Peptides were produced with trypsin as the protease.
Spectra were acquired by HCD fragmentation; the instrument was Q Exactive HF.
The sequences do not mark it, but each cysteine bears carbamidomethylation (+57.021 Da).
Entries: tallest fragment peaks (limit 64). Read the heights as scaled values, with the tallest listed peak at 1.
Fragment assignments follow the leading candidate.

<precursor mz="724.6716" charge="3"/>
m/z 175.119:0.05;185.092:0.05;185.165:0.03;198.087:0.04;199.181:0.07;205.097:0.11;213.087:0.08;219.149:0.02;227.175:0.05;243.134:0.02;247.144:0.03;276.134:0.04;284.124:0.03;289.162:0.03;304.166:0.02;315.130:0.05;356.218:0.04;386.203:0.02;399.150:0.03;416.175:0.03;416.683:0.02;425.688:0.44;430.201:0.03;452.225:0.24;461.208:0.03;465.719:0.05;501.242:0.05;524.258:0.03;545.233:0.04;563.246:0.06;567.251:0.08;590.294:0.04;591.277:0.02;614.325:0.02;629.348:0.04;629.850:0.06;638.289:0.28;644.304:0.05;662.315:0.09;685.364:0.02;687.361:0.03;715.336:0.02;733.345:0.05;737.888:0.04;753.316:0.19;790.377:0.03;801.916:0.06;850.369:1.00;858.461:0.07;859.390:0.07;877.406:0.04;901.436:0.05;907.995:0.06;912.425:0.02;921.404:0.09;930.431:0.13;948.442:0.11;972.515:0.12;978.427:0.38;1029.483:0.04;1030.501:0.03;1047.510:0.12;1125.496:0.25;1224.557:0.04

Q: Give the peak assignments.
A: 175.119 y1 +R; 452.225 y4 +GGY; 567.251 y5 +D; 638.289 y6 +A; 753.316 y7 +D; 850.369 y8 +P; 425.688 y8++; 921.404 y9 +A; 461.208 y9++; 978.427 y10 +G; 1125.496 y11 +F; 1224.557 y12 +V; 315.130 b4; 416.175 b5 +T; 563.246 b6 +F; 662.315 b7 +V; 733.345 b8 +A; 790.377 b9 +G; 877.406 b10 +S; 948.442 b11 +A; 1047.510 b12 +V; 416.683 y8-H2O++; 545.233 b6-H2O; 644.304 b7-H2O; 715.336 b8-H2O; 859.390 b10-H2O; 930.431 b11-H2O; 185.092 int. PD-CO; 205.097 int. FG; 213.087 int. PD; 219.149 int. FV-CO; 247.144 int. FV; 276.134 int. FGA; 284.124 int. APD; 304.166 int. VFG; 399.150 int. PDAD

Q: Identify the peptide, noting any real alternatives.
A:
1. AGADTFVAGSAVFGAPDADGGYR: confident, 99%
Probable second peptide in the scan: AKEELIEFGGVVSEALPDNR, charge 3, m/z 725.04; its peaks: 289.162 y2; 501.242 y4; 614.325 y5; 685.364 y6; 901.436 y8